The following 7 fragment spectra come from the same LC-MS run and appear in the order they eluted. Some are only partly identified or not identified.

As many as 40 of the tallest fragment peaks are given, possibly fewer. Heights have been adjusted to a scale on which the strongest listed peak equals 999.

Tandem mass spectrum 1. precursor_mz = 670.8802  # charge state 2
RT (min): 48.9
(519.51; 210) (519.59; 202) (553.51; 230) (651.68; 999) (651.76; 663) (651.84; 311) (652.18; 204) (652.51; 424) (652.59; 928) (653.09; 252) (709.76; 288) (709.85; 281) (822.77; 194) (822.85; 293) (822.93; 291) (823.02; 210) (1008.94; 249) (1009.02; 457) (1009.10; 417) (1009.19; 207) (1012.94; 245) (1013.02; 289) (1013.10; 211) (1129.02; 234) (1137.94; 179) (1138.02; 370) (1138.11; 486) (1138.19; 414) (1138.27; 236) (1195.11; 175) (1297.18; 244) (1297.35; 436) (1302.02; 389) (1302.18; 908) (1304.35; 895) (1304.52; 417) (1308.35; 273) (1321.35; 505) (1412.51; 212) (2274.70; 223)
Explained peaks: 519.51 y5, 1013.02 y10, 709.76 b7, 822.85 b8 +L, 1009.02 b10 +GQ[Deamidated], 1138.11 b11 +E, 1195.11 b12 +G
ID: TARPAIVLGQ[Deamidated]EGK - 50%

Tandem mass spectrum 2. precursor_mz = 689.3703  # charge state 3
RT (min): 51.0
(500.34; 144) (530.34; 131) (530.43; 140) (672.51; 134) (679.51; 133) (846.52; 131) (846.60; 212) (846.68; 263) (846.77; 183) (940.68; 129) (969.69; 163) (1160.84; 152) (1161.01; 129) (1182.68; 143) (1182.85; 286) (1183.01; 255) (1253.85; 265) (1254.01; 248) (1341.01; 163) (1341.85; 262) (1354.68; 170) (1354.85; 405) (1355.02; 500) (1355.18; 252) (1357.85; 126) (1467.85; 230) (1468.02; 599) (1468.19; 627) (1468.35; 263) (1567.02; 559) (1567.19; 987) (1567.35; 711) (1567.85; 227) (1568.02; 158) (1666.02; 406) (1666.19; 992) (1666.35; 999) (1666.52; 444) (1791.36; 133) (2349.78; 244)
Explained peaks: 969.69 y8, 1182.85 y10 +GR, 1253.85 y11 +A, 1355.02 y12 +T, 1468.19 y13 +I, 1567.19 y14 +V, 1666.35 y15 +V, 940.68 y17^2 +DV, 500.34 b5, 1791.36 b17
ID: DADVVVITAGRPQKPGE[Carbamidomethyl]TR - 20%; DADVVVITAGRPQK[Carbamidomethyl]PGETR - 15%
These differ only in where the modification sits.

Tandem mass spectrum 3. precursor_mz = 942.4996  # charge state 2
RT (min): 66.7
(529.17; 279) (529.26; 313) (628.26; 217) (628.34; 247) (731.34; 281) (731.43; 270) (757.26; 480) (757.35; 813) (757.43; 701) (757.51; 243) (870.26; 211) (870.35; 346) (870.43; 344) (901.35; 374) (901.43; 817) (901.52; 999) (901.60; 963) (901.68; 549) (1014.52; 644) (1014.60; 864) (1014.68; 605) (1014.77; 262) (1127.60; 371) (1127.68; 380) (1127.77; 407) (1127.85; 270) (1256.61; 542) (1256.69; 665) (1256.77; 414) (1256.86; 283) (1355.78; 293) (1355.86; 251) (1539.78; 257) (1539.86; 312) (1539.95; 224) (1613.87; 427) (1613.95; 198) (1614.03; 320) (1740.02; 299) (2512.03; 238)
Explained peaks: 731.34 y6, 901.52 y8 +GL, 1014.60 y9 +I, 1127.77 y10 +I, 1256.69 y11 +E, 1355.78 y12 +V, 1613.87 y14 +EE, 529.26 b4, 628.34 b5 +V, 757.35 b6 +E, 870.35 b7 +I, 1539.86 b13
ID: [Carbamidomethyl]-VNEEVEIIGLKEEPTK - 55%

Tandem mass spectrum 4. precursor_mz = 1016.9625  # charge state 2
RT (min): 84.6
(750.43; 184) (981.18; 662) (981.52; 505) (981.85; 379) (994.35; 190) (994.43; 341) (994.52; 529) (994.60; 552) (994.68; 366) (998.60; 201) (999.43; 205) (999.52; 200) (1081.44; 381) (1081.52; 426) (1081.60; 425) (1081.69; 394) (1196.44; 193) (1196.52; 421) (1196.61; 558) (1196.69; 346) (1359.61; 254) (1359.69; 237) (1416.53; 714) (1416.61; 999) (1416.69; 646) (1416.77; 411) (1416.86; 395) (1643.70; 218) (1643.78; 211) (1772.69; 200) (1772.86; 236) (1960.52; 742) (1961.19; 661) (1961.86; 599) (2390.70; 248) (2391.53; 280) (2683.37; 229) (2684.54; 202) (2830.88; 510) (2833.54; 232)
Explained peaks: 750.43 y6, 994.60 y8 +PF, 1081.52 y9 +S, 1196.61 y10 +D, 1359.61 y11 +Y, 1416.61 y12 +G, 1643.70 y14 +NL, 1772.86 y15 +Q[Deamidated]
ID: FLQ[Deamidated]NLGYDSPFSEEETR - 75%; FLQN[Deamidated]LGYDSPFSEEETR - 10%
These differ only in where the modification sits.

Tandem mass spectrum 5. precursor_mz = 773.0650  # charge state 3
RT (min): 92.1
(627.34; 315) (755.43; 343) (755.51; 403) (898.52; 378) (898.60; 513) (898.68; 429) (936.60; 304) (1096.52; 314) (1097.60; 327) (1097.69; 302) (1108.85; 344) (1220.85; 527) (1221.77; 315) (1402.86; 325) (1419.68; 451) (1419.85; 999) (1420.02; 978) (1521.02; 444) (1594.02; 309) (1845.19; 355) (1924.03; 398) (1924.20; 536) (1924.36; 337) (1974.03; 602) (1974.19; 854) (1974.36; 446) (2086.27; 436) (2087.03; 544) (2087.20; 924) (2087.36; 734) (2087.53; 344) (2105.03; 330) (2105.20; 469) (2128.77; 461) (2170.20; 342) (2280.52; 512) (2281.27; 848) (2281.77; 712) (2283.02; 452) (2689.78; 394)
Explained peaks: 936.60 y8, 1096.52 y9 +C[Carbamidomethyl], 1419.85 y12 +PII, 1521.02 y13 +T, 2105.20 y18, 898.60 b8, 1108.85 b10 +PI
ID: VLLEN[Deamidated]NITPIIC[Carbamidomethyl]C[Carbamidomethyl]GETLQTK - 35%; VLLENN[Deamidated]ITPIIC[Carbamidomethyl]C[Carbamidomethyl]GETLQTK - 25%
These differ only in where the modification sits.

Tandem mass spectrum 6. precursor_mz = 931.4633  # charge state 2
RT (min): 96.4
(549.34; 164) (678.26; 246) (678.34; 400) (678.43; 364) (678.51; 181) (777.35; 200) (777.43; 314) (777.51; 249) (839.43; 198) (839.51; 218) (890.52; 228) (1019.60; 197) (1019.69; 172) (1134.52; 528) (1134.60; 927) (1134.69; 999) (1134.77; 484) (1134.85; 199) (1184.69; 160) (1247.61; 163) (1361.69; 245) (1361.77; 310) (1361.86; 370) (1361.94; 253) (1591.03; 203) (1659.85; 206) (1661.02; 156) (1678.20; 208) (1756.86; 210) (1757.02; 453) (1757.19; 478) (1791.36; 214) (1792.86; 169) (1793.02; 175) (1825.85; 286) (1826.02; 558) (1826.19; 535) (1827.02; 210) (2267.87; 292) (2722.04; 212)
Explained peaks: 549.34 y4, 678.34 y5 +E, 777.43 y6 +V, 890.52 y7 +L, 1019.60 y8 +E, 1134.69 y9 +D, 1247.61 y10 +I, 1361.86 y11 +N, 1591.03 y13 +TQ, 839.51 y14^2 +S, 1184.69 b11, 1659.85 y14-H2O, 1661.02 y14-H2O+i
ID: IASTQNIDELVEQ[Deamidated]IC[Carbamidomethyl]K - 95%

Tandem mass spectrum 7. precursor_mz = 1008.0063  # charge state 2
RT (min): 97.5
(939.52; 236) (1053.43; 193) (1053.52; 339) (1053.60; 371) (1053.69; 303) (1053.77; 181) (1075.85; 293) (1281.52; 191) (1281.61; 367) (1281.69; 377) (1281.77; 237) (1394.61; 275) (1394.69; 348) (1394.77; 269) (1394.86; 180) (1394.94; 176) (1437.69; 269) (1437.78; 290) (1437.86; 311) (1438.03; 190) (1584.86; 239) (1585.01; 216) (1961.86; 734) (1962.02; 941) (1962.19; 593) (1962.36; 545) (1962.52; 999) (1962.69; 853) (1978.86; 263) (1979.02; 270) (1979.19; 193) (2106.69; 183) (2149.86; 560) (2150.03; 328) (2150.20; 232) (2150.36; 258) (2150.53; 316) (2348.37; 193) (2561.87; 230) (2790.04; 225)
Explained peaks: 939.52 y8, 1053.60 y9 +N, 1281.69 y11 +DI, 1394.69 y12 +L
ID: ENNYVLDINGTTAYLWK with an M+1 precursor - 45%

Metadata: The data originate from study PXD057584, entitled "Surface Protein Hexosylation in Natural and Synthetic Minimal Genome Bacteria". Species listed for the study: Mycoplasmoides genitalium G37 and Mycoplasma mycoides subsp. capri str. GM12. The study tests whether the surface protein hexosylation system, which uses hexoses cleaved from exogenous oligosaccharides, is conserved in minimal-genome mycoplasmas, including the synthetic minimal bacterium JCVI-Syn3A. Membrane-enriched proteins were digested and analysed by LC-MS/MS to find hexosylated peptides and sites. Recorded for this sample: strain: JCVI-Syn3A; material: membrane-enriched cell fraction; genotype: synthetic minimal genome; medium: SP4 medium with 3 mg/mL maltose; time: stationary phase; extract: trypsin/Lys-C digest, C18 cleanup. Cleavage enzyme: trypsin. Instrument for these spectra: LTQ Orbitrap Velos Pro. Fragment masses are of low resolution, good to about 0.5 m/z.